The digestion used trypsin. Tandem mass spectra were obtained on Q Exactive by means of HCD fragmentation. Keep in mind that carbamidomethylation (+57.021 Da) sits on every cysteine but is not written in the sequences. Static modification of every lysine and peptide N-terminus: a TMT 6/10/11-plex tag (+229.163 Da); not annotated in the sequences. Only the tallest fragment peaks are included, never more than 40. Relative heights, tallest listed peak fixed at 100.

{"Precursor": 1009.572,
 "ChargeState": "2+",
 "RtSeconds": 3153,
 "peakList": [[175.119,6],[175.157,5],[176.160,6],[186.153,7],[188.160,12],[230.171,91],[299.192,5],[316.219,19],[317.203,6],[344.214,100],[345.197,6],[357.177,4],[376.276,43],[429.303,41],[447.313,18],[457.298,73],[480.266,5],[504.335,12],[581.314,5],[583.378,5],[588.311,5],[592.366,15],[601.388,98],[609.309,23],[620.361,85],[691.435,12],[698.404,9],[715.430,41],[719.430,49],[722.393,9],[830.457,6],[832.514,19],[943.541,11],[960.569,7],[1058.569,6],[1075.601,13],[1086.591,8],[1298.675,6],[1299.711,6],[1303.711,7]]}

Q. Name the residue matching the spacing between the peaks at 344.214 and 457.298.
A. The difference is 113.084, which corresponds to leucine or isoleucine (L/I), residue mass 113.084.

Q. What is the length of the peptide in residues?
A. The peptide is 14 residues long.

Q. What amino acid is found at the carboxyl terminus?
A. Lysine [K].

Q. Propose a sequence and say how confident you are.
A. NIYVLQDLDNPGAK, 99%

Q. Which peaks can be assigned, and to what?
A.
- y1, 376.276
- y2, 447.313
- y3, 504.335
- y4, 601.388
- y5, 715.430
- y6, 830.457
- y7, 943.541
- y8, 1058.569
- y10, 1299.711
- b1, 344.214
- b2, 457.298
- b3, 620.361
- b4, 719.430
- b5, 832.514
- b6, 960.569
- b7, 1075.601
- b9, 1303.711
- y4-H2O, 583.378
- y5-NH3, 698.404
- a1, 316.219
- a2, 429.303
- a3, 592.366
- a4, 691.435
- int. LQD, 357.177
- whole tag, 230.171